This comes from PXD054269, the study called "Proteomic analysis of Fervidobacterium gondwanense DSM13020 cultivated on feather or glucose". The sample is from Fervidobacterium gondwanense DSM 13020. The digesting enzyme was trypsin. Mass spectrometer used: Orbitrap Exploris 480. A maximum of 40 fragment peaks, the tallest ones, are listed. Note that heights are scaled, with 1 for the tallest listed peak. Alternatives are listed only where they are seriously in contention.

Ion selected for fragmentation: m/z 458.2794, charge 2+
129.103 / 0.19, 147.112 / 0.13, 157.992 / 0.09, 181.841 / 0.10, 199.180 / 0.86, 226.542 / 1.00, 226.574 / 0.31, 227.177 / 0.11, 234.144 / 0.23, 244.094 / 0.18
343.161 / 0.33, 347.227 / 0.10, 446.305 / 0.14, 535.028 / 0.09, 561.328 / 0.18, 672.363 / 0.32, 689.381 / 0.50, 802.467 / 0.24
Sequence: IIQDVLSK
Reliability: 99%
Mods: none | Error: +0.6 ppm | Matched intensity: 69% | Backbone bonds with an ion: 7 of 7 | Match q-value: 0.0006 | Source protein: Aspartate--tRNA ligase (aspS, A0A1M7SV08) | Organism: Fervidobacterium gondwanense | Precursor neutral mass: 914.544 Da | Order taken from the database: none
Peak annotations: a2 199.180, y6 689.381, int. QDV 343.161, y6-NH3 672.363, y7 802.467, y2 234.144, y1-H2O 129.103, y5 561.328, int. QD 244.094, y4 446.305, y1 147.112, b2 227.177, y3 347.227